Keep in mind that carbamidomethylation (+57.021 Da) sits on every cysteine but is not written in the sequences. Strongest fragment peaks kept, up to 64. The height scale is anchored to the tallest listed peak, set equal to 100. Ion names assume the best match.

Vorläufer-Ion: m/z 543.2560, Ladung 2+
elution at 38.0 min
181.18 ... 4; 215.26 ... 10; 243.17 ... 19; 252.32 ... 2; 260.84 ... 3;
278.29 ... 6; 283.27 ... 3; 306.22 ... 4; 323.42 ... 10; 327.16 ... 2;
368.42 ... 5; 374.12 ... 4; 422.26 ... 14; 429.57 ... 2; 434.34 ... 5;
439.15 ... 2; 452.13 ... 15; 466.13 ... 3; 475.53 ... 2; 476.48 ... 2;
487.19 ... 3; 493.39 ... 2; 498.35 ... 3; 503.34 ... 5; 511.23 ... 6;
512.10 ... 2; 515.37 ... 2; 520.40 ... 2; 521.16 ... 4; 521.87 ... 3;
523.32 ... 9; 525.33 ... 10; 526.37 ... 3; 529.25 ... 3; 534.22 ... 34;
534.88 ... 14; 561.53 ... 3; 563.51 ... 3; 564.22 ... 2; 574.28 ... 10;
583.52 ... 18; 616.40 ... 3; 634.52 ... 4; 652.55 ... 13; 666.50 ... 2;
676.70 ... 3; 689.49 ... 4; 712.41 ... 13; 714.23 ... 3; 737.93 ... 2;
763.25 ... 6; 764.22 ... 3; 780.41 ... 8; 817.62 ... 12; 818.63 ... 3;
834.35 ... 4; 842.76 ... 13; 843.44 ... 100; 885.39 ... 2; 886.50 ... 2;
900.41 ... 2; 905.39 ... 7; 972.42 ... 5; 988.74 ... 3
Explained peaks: 181.18: y1 +R(+6.02), 252.32: y2 +A, 323.42: y3 +A, 452.13: y4 +E, 583.52: y5 +M, 712.41: y6 +E, 843.44: y7 +M, 422.26: y7 2+, 972.42: y8 +E, 243.17: b2 +LE, 374.12: b3 +M, 503.34: b4 +E, 763.25: b6 +ME, 834.35: b7 +A, 905.39: b8 +A, 306.22: y3-NH3, 434.34: y4-H2O, 616.40: b5-H2O, 215.26: a2, 534.22: parent-H2O 2+, 764.22: b6 M+1
Shortlist:
* LEMEMEAAR(+6.02) (0.99)
Mods: a heavy SILAC label on R9
Molecular formula: C37[13C]6H74N12O16S2
Precursor error: -1.3 ppm
Matched intensity: 60%
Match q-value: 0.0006
Precursor neutral mass: 1084.497 Da
Residues the ladder does not order: none

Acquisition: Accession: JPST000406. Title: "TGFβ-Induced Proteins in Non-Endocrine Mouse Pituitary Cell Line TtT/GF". The specimen is from Mus musculus. Sample details: strain: TtT/GF; material: cultured cells; silac mix: vehicle (light) and TGFβ (heavy); fraction: fraction 2. The peptides result from digestion with trypsin. The peptides were measured on LTQ Orbitrap. Fragment m/z values are accurate only to about 0.5.